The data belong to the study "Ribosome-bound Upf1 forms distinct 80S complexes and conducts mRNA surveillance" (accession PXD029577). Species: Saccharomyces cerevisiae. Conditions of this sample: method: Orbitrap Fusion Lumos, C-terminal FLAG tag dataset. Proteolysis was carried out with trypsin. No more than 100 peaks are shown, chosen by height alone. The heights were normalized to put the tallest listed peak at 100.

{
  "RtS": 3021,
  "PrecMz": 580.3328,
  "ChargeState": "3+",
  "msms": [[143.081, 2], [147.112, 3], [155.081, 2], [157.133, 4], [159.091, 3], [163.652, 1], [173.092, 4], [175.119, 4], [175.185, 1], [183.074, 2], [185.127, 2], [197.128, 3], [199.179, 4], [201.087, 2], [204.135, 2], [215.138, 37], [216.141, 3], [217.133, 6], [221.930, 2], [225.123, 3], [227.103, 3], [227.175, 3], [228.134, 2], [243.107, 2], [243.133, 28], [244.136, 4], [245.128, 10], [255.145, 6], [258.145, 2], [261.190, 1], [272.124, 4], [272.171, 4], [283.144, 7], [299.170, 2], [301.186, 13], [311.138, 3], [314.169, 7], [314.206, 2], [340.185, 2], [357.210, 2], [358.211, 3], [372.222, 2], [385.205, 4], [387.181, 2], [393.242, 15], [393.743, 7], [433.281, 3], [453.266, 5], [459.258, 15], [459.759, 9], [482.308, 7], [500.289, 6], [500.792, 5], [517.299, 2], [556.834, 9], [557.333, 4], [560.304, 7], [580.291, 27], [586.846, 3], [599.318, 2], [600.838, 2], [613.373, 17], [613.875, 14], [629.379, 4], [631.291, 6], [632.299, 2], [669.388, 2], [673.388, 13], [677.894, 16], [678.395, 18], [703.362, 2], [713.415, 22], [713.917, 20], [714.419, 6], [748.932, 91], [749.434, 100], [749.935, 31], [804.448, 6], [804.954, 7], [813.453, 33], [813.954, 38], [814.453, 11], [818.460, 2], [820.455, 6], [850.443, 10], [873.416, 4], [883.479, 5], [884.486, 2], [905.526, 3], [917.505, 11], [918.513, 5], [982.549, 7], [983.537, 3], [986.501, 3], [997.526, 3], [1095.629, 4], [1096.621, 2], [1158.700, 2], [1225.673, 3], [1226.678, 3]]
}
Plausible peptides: {"LEAAELLVDRFPLPR": "firm"}
Mods: none
Chemical formula: C80H131N21O22
Calculated mass: 1737.9778 Da
Share of listed intensity explained: 74%
Cleavages seen: 12 of 14
From protein: Protein transport protein SEC23 (SEC23, P15303)
Protein positions: 696-710
Organism: Saccharomyces cerevisiae
Neutral mass: 1737.977 Da
Order taken from the database: V8-D9, P12-L13
Marked peaks: 749.434 y13++ 13C, 748.932 y13++, 813.954 y14++ 13C, 215.138 a2, 813.453 y14++, 749.935 y13++ 13C2, 243.133 b2, 713.415 y12++, 713.917 y12++ 13C, 678.395 y11++ 13C, 613.373 y10++, 677.894 y11++, 393.242 y6++, 613.875 y10++ 13C, 814.453 y14++ 13C2, 245.128 FP internal, 556.834 y9++, 804.954 y14-H2O++ 13C, 982.549 y8-NH3, 314.169 b3, 393.743 y6++ 13C, 482.308 y4, 804.448 y14-H2O++, 500.289 y8++, 255.145 y2-NH3, 714.419 y12++ 13C2, 217.133 FP-CO internal, 883.479 y7-NH3, 500.792 y8++ 13C, 199.179 LL-CO internal, 385.205 b4, 1095.629 y9-NH3, 244.136 b2 13C, 629.379 y5, 272.171 y2, 272.124 EAA internal, 173.092 EA-CO internal, 175.119 y1, 557.333 y9++ 13C, 358.211 FPL internal, 216.141 a2 13C, 225.123 b2-H2O, 227.175 LL internal, 669.388 y11-NH3++, 884.486 y7-NH3 13C, 143.081 AA internal, 357.210 a4, 201.087 EA internal, 183.074 EA-H2O internal